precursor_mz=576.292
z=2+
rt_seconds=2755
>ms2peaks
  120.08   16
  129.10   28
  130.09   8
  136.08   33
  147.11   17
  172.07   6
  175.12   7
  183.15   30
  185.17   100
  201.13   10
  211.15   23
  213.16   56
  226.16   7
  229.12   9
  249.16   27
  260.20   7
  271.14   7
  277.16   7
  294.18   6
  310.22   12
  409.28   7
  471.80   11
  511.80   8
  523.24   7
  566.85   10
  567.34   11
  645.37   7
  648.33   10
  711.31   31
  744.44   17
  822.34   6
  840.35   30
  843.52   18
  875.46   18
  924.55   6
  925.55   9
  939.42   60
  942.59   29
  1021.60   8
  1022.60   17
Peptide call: VIVEGMNMMK (confident, 99%)
Formula: C48H86N12O14S3 | Calculated mass: 1150.5549 Da | Precursor neutral mass: 1150.569 Da
Matched peaks: y1 = 147.11 | y4 = 523.24 | y6 = 711.31 | y7 = 840.35 | y8 = 939.42 | b2 = 213.16 | y1-18 = 129.10 | y1-17 = 130.09 | y7-18 = 822.34 | a2 = 185.17 | int VE-28 = 201.13 | int VE = 229.12

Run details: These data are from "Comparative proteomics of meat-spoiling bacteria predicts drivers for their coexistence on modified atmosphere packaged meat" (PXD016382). The protein sample was treated with trypsin for digestion. Mass spectrometer: Q Exactive HF-X. Fragmentation method: HCD.